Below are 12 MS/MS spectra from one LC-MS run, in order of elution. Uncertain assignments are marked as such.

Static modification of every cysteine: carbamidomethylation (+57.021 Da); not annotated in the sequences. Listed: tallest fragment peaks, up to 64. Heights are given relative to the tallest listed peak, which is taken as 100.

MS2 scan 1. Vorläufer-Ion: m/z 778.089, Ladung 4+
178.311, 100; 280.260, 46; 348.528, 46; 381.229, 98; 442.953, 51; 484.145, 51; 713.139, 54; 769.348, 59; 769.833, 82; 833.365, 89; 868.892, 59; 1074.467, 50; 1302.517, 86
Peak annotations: 381.23: y3, 1074.47: y9, 1302.52: y13, 769.35: b18^2+, 833.37: b20^2+, 868.89: b21^2+
Interpretation: LKTDN(deam)AGDQHGGGGGGGGAGAAGGGGGENYDDPHK 35%; else LKTDNAGDQ(deam)HGGGGGGGGAGAAGGGGGENYDDPHK 10%
Localization is not certain.

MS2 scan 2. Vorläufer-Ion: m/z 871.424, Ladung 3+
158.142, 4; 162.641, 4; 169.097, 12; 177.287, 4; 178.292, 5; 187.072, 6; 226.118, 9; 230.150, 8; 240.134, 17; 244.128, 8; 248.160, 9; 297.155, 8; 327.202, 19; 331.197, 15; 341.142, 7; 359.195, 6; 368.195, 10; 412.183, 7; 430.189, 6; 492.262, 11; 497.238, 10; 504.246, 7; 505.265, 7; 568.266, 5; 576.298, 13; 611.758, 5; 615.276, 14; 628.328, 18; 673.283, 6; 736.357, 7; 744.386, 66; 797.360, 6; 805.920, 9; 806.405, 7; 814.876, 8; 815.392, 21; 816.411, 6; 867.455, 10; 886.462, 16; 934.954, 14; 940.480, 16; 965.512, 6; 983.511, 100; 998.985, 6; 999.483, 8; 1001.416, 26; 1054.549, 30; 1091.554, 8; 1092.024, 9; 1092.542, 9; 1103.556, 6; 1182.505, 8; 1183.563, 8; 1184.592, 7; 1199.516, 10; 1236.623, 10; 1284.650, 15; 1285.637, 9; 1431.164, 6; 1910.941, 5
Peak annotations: 248.16: y2, 505.27: y4, 576.30: y5, 744.39: y7, 886.46: y9, 983.51: y10, 492.26: y10^2+, 1054.55: y11, 1284.65: y13, 805.92: y16^2+, 998.99: y20^2+, 1091.55: y22^2+, 187.07: b2, 430.19: b4, 615.28: b6, 1001.42: b10, 1199.52: b12, 814.88: b16^2+, 230.15: y2-H2O, 359.20: y3-H2O, 244.13: y4-H2O^2+, 965.51: y10-H2O, 412.18: b4-H2O, 1182.51: b12-NH3, 169.10: AP internal, 240.13: APA internal, 327.20: PTK internal, 331.20: TKT internal, 368.20: PAAQ internal, 497.24: PAAQE internal, 628.33: PTKTEA internal, 999.48: y20^2+ M+1
Interpretation: ADDKGQEAGEPTKTEAPAAPAAQETK with an M+1 precursor 99%
PTMs: none | Protein match: Brain acid soluble protein 1 (BASP1, A0A6J2E201) | Species: Zalophus californianus

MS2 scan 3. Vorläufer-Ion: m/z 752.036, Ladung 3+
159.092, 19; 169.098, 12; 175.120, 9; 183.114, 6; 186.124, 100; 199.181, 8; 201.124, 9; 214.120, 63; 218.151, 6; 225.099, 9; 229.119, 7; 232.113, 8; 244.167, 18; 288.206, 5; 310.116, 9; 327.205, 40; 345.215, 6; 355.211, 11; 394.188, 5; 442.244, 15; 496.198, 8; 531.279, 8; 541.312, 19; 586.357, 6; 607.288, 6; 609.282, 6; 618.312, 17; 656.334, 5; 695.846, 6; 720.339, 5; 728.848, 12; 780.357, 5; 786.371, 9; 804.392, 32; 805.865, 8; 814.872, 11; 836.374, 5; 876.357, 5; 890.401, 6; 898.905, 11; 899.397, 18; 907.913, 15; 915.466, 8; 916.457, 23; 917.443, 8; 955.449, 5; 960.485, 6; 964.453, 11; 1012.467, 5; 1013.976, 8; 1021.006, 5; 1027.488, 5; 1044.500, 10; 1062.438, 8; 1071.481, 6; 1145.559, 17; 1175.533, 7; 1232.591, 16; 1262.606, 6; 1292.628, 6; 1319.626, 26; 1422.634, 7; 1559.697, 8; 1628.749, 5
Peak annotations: 218.15: y2, 355.21: y3, 442.24: y4, 541.31: y5, 656.33: y6, 916.46: y8, 1145.56: y10, 1232.59: y11, 1319.63: y12, 728.85: y13^2+, 1628.75: y15, 814.87: y15^2+, 907.91: y16^2+, 964.45: y17^2+, 1021.01: y18^2+, 214.12: b2, 327.21: b3, 201.12: y2-NH3, 1027.49: y9-NH3, 720.34: y13-NH3^2+, 805.87: y15-H2O^2+, 898.91: y16-H2O^2+, 899.40: y16-NH3^2+, 955.45: y17-H2O^2+, 186.12: a2, 225.10: HS internal, 310.12: GN(deam)H internal, 496.20: WGN(deam)H internal, 607.29: PDVSHA internal, 159.09: W immonium
Interpretation: NVIIWGN(deam)HSSTQYPDVSHAK 98%
PTMs: deamidation on N7 | Protein match: Malate dehydrogenase (MDH1, A0A6J2FBK6) | Species: Zalophus californianus

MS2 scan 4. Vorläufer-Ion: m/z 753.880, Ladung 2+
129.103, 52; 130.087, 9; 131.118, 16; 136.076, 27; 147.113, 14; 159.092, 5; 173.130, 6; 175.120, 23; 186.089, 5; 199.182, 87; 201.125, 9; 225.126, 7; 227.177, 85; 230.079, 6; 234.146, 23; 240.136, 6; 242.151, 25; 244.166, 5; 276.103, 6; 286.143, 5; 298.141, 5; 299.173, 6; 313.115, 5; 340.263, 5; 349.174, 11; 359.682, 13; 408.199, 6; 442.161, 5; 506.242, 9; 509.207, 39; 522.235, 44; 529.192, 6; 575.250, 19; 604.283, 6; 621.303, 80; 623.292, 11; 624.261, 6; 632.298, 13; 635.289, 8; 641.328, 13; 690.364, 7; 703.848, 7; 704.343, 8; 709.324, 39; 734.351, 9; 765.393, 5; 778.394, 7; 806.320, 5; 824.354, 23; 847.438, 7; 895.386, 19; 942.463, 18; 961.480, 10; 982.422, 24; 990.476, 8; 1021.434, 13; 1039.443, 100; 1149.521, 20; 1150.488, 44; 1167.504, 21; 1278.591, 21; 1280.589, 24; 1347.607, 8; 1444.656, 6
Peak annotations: 147.11: y1, 234.15: y2, 349.17: y3, 509.21: y4, 709.32: y6, 824.35: y7, 895.39: y8, 982.42: y9, 1039.44: y10, 1167.50: y11, 1280.59: y12, 227.18: b2, 340.26: b3, 129.10: y1-H2O, 130.09: y1-NH3, 604.28: y5-H2O, 1021.43: y10-H2O, 575.25: y11-H2O^2+, 199.18: a2, 173.13: SL-CO internal, 186.09: QG internal, 201.13: SL internal, 242.15: LQ internal, 299.17: LQG internal
Interpretation: LLLQGSADSLCDSK 99%
PTMs: only the fixed ones | Protein match: Monoglyceride lipase (MGLL, A0A6J2C5B6) | Species: Zalophus californianus

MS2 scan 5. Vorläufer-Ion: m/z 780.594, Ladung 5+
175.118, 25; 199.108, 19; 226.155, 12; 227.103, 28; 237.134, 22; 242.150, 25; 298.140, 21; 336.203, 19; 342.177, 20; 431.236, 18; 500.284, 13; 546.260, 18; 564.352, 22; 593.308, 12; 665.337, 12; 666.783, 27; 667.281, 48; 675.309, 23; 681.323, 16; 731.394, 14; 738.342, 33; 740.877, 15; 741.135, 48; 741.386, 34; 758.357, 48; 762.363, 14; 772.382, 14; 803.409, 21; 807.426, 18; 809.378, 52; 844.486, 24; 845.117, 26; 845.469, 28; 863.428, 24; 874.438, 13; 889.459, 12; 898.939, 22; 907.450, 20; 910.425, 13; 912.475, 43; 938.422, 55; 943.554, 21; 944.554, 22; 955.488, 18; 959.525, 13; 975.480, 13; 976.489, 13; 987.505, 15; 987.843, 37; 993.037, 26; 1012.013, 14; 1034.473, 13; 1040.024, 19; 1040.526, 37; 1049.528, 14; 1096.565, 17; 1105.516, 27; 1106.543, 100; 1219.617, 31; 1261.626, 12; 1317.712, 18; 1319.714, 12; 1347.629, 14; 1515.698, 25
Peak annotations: 175.12: y1, 431.24: y4, 546.26: y5, 675.31: y6, 803.41: y7, 874.44: y8, 975.48: y9, 1347.63: y13, 1515.70: y15, 758.36: y15^2+, 898.94: y18^2+, 1040.02: y21^2+, 1096.57: y22^2+, 731.39: y22^3+, 237.13: b2, 336.20: b3, 681.32: b6, 738.34: b7, 809.38: b8, 938.42: b9, 910.43: a9, 298.14: AEP internal, 976.49: y9 M+1, 1040.53: y21^2+ M+1
Interpretation: VHVSEEGAEPEAMLQVLGPKPALPAGAEDTAKEDAANR with an M+1 precursor 95%
PTMs: none | Protein match: Gelsolin (GSN, A0A6P9FCQ6) | Species: Zalophus californianus

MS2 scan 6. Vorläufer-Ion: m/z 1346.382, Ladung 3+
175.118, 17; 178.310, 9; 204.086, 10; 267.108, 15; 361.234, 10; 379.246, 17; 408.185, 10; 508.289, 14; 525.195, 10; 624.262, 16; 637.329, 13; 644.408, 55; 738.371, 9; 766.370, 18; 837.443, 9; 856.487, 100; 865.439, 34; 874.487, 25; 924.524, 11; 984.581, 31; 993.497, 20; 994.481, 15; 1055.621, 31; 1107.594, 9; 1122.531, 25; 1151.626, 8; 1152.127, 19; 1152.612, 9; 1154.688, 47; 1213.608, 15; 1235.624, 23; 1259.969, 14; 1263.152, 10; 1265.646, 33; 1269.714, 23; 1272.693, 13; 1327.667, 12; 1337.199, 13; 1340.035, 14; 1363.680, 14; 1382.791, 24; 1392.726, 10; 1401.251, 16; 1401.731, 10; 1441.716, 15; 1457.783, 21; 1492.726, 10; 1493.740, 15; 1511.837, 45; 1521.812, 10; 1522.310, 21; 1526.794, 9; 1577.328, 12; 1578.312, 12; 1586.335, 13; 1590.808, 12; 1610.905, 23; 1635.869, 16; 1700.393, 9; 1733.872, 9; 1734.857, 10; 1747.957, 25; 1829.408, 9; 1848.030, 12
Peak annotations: 175.12: y1, 644.41: y6, 856.49: y8, 984.58: y9, 1055.62: y10, 1154.69: y11, 1269.71: y12, 1382.79: y13, 1511.84: y14, 1610.91: y15, 1747.96: y16, 874.49: y16^2+, 1151.63: y21^2+, 1272.69: y23^2+, 1337.20: y24^2+, 1401.25: y25^2+, 1457.78: y26^2+, 1522.31: y27^2+, 1586.34: y28^2+, 1635.87: y29^2+, 1700.39: y30^2+, 1265.65: y33^3+, 379.25: b3, 508.29: b4, 637.33: b5, 766.37: b6, 865.44: b7, 993.50: b8, 1122.53: b9, 1235.62: b10, 1363.68: b11, 1492.73: b12, 1734.86: b14, 1213.61: b20^2+, 1327.67: b22^2+, 1441.72: b24^2+, 1590.81: b27^2+, 1107.59: y20-NH3^2+, 1392.73: y25-NH3^2+, 1577.33: y28-H2O^2+, 361.23: b3-H2O, 738.37: a6, 837.44: a7, 1340.04: prec-H2O^3+, 267.11: HE internal, 525.20: HEEE internal, 1152.13: y21^2+ M+1, 1493.74: b12 M+1
Interpretation: KIHEEEVQELQEQ(deam)LAQQQVHVELDVAKPDLTAALR with an M+1 precursor 45%; else KIHEEEVQELQEQLAQQ(deam)QVHVELDVAKPDLTAALR with an M+1 precursor 15%; else KIHEEEVQELQEQLAQ(deam)QQVHVELDVAKPDLTAALR with an M+1 precursor 15%; else KIHEEEVQELQEQLAQQQ(deam)VHVELDVAKPDLTAALR with an M+1 precursor 10%
Protein match: Glial fibrillary acidic protein (LOC113907962, A0A6J2AXR3) | Species: Zalophus californianus

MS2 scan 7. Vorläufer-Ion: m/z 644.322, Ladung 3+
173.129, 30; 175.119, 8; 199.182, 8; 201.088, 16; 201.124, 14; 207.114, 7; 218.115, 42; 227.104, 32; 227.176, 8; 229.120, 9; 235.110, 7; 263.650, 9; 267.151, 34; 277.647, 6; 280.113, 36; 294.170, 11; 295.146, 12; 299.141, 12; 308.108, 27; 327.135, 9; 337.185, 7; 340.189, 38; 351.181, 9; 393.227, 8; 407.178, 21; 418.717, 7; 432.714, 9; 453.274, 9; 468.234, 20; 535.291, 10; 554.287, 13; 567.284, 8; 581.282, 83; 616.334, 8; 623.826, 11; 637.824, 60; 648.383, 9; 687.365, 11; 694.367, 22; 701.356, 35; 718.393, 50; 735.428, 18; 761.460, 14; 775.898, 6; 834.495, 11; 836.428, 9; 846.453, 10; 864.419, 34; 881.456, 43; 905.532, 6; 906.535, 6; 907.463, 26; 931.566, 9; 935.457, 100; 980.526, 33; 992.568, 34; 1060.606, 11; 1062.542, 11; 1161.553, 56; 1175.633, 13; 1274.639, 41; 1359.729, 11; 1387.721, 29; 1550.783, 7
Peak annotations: 218.12: y2, 294.17: b2, 554.29: b4, 277.65: b4^2+, 701.36: b5, 351.18: b5^2+, 864.42: b6, 432.71: b6^2+, 935.46: b7, 468.23: b7^2+, 1161.55: b9, 581.28: b9^2+, 1274.64: b10, 637.82: b10^2+, 1387.72: b11, 694.37: b11^2+, 1550.78: b12, 775.90: b12^2+, 201.09: y2-NH3, 836.43: a6, 907.46: a7, 1359.73: a11, 199.18: LL-CO internal, 207.11: YA-CO internal, 227.10: PE internal, 227.18: LL internal, 235.11: YA internal, 299.14: YY-CO internal, 327.14: YY internal, 340.19: PEL internal, 453.27: PELL internal, 616.33: PELLY internal
Interpretation: RHPYFYAPELLYYAQ 99%
PTMs: none | Protein match: Albumin (ALB, A0A6J2DJK1) | Species: Zalophus californianus

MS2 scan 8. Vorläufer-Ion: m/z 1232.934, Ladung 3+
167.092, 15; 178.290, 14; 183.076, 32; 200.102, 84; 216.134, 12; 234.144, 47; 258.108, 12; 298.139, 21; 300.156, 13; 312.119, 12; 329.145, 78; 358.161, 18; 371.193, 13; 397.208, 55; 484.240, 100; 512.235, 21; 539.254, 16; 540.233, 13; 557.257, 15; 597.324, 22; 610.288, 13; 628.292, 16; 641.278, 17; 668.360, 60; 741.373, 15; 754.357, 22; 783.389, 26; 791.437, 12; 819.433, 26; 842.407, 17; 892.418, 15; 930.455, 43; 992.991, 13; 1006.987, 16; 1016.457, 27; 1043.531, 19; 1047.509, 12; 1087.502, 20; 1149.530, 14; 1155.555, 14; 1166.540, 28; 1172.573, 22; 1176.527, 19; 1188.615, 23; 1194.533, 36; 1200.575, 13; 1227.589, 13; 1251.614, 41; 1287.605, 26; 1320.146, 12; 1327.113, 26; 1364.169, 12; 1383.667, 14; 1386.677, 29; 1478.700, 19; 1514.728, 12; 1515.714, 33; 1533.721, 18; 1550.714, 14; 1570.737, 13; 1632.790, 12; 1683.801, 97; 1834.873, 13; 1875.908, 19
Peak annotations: 234.14: y2, 397.21: y3, 484.24: y4, 597.32: y5, 668.36: y6, 783.39: y7, 930.46: y8, 1043.53: y9, 1172.57: y10, 1287.61: y11, 1386.68: y12, 1515.71: y13, 1683.80: y15, 842.41: y15^2+, 1251.61: y23^2+, 1320.15: y24^2+, 200.10: b2, 329.15: b3, 557.26: b5, 628.29: b6, 741.37: b7, 1194.53: b11, 1533.72: b14, 1632.79: b15, 1875.91: b18, 1006.99: b19^2+, 1155.56: b22^2+, 1327.11: b25^2+, 1383.67: b26^2+, 1514.73: b28^2+, 216.13: y2-H2O, 183.08: b2-NH3, 312.12: b3-NH3, 539.25: b5-H2O, 540.23: b5-NH3, 610.29: b6-H2O, 1176.53: b11-H2O, 1166.54: a11, 258.11: QE internal, 298.14: PAE internal, 300.16: LDA internal, 358.16: ELD internal, 371.19: QEL internal, 512.24: PAEVD internal, 641.28: PAEVDE internal
Interpretation: AQELDALDNSHPIEVSVGHPAEVDEIFDAISYSK with an M+1 precursor 99%
PTMs: none | Protein match: Aminopeptidase (NPEPPS, A0A6J2FMY4) | Species: Zalophus californianus

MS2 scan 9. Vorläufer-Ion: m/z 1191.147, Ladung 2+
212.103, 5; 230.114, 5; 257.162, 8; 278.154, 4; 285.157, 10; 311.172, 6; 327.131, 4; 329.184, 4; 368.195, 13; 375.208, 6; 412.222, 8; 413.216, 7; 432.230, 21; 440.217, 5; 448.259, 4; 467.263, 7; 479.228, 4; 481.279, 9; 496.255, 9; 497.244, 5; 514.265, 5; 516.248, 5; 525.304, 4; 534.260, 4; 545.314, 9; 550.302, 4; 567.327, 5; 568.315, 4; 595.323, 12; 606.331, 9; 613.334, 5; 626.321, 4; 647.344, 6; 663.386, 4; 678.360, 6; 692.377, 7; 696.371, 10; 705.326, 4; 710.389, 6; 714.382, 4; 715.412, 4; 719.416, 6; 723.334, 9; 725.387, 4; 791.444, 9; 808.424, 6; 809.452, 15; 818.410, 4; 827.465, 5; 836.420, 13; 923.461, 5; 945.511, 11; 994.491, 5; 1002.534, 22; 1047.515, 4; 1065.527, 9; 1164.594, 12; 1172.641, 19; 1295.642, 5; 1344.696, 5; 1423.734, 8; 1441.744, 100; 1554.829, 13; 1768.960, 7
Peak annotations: 278.15: y2, 448.26: y4, 606.33: y6, 719.42: y7, 945.51: y9, 1002.53: y10, 1172.64: y12, 1344.70: y14, 1441.74: y15, 1554.83: y16, 1768.96: y18, 285.16: b4, 413.22: b5, 514.27: b6, 613.33: b7, 714.38: b8, 827.47: b9, 1423.73: y15-H2O, 496.26: b6-H2O, 595.32: b7-H2O, 696.37: b8-H2O, 809.45: b9-H2O, 257.16: a4, 212.10: QT-H2O internal, 230.11: QT internal, 311.17: VQT-H2O internal, 327.13: PGDG internal, 329.18: VQT internal, 440.22: PGDGI internal
Interpretation: AGGVQTVTLIPGDGIGPEISAAVMK 99%
PTMs: none | Protein match: Isocitrate dehydrogenase [NAD] subunit, mitochondrial (IDH3A, A0A6J2B4Q8) | Species: Zalophus californianus

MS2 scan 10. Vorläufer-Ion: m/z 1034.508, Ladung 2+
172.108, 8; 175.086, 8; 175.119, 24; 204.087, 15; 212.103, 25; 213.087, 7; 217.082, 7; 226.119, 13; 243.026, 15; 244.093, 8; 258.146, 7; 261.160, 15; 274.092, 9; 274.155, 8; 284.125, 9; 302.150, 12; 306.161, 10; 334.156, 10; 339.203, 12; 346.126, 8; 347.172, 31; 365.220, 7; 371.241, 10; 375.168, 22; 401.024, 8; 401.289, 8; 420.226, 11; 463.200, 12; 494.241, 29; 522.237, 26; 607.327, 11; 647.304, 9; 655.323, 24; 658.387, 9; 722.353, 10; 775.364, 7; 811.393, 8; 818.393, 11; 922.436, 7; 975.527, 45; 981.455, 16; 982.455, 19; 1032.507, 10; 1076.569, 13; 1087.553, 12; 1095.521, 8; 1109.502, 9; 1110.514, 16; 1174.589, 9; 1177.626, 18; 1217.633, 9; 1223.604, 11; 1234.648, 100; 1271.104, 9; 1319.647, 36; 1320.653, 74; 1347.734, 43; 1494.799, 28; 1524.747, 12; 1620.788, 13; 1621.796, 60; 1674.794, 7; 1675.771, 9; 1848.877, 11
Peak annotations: 175.12: y1, 655.32: y5, 818.39: y6, 981.46: y7, 1109.50: y8, 1319.65: y10, 1620.79: y13, 1087.55: b11, 982.46: y7 M+1
Interpretation: GLGGYPGFPLQYYPYYGR 90%
PTMs: none | Protein match: Sodium/potassium-transporting ATPase subunit beta (ATP1B1, A0A6J2EAS0) | Species: Zalophus californianus

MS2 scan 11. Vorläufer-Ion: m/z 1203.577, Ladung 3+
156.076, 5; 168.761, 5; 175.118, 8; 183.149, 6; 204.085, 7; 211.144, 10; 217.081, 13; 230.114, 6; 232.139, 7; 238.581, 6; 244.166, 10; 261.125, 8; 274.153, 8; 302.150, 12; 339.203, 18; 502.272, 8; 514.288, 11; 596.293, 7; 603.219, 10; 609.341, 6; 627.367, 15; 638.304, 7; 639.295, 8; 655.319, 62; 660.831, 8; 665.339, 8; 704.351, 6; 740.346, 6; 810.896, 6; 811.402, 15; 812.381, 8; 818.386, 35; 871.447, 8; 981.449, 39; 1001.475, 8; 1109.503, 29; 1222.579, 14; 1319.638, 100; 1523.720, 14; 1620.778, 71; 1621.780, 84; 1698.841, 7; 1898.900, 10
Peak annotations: 175.12: y1, 232.14: y2, 655.32: y5, 818.39: y6, 981.45: y7, 1109.50: y8, 1222.58: y9, 1319.64: y10, 1523.72: y12, 1620.78: y13, 810.90: y13^2+, 603.22: b5, 812.38: b7-H2O, 217.08: a2, 183.15: PL-CO internal, 211.14: PL internal, 261.13: YP internal, 302.15: PGF internal, 339.20: PLQ internal, 811.40: y13^2+ M+1, 1621.78: y13 M+1
Interpretation: DEDKDKVGNVEYFGLGGYPGFPLQYYPYYGR with an M+2 precursor 85%
PTMs: none | Protein match: Sodium/potassium-transporting ATPase subunit beta (ATP1B1, A0A6J2EAS0) | Species: Zalophus californianus

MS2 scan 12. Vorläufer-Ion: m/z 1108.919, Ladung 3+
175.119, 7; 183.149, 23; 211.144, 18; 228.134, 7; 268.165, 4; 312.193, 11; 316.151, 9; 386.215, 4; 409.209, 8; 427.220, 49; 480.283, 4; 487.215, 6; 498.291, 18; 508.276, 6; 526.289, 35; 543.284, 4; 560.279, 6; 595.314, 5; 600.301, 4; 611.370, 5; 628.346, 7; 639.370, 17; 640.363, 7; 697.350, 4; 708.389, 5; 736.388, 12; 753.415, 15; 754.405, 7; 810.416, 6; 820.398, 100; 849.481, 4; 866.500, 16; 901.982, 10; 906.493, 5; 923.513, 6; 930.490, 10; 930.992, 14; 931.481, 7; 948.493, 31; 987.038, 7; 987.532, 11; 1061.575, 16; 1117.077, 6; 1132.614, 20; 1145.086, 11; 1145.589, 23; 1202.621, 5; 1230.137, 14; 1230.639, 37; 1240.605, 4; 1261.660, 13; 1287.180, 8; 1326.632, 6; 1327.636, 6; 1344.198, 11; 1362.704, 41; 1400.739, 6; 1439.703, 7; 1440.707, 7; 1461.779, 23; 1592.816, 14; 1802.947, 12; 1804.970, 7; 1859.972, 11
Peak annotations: 175.12: y1, 386.22: y4, 560.28: y6, 820.40: y8, 948.49: y9, 1061.58: y10, 1132.61: y11, 1261.66: y12, 1362.70: y13, 1461.78: y14, 1592.82: y15, 1802.95: y17, 901.98: y17^2+, 1859.97: y18, 930.49: y18^2+, 987.04: y19^2+, 1145.09: y23^2+, 1230.14: y25^2+, 211.14: b2, 312.19: b3, 427.22: b4, 526.29: b5, 639.37: b6, 753.42: b7, 866.50: b8, 923.51: b9, 409.21: b4-H2O, 508.28: b5-H2O, 736.39: b7-NH3, 849.48: b8-NH3, 906.49: b9-NH3, 183.15: a2, 498.29: a5, 228.13: IN internal, 268.17: LGP internal, 316.15: TDV internal, 930.99: y18^2+ M+1, 987.53: y19^2+ M+1, 1145.59: y23^2+ M+1, 1230.64: y25^2+ M+1
Interpretation: PITDVINIGIGGSDLGPLMVTEALKPYSSGGPR 90%
PTMs: none

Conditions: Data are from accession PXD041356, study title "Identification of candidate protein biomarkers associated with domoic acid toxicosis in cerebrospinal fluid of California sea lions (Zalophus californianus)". Source organism: Zalophus californianus. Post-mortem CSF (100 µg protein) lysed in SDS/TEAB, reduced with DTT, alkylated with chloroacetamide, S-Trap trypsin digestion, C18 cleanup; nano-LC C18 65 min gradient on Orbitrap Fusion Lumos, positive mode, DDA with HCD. Recorded for this sample: material: cerebrospinal fluid; setting: stranded animals in rehabilitation, collected post-mortem. The protease here was trypsin. The instrument used was Orbitrap Fusion Lumos.